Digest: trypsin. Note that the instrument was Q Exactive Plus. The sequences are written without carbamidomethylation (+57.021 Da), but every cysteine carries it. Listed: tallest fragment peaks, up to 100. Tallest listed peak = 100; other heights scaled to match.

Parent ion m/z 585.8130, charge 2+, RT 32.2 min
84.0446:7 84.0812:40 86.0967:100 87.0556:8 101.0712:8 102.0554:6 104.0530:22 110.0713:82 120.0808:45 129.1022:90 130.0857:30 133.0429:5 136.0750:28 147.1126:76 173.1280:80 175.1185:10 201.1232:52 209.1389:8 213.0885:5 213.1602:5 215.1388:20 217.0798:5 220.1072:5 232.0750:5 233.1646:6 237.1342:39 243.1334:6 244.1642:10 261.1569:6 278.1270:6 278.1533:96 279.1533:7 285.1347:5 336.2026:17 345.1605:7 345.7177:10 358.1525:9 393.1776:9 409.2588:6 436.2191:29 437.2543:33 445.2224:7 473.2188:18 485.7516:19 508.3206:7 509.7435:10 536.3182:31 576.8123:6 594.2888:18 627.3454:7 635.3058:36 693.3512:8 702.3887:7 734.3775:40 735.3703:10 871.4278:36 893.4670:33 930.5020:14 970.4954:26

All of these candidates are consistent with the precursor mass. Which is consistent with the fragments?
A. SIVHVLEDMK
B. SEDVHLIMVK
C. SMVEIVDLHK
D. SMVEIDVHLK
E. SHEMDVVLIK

A - SIVHVLEDMK.

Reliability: 99%
Fragment assignments: 147.11 -> y1, 278.15 -> y2, 393.18 -> y3, 635.31 -> y5, 734.38 -> y6, 871.43 -> y7, 436.22 -> y7^2, 970.50 -> y8, 485.75 -> y8^2, 201.12 -> b2, 437.25 -> b4, 536.32 -> b5, 893.47 -> b8, 129.10 -> y1-H2O, 130.09 -> y1-NH3, 173.13 -> a2, 508.32 -> a5, 576.81 -> precursor-H2O^2, 209.14 -> int(VH-CO), 213.16 -> int(IV), 215.14 -> int(LE-CO), 237.13 -> int(VH), 243.13 -> int(LE), 336.20 -> int(VHV), 84.04 -> imm(E-H2O), 84.08 -> imm(K-NH3), 86.10 -> imm(L/I), 102.06 -> imm(E), 104.05 -> imm(M), 110.07 -> imm(H)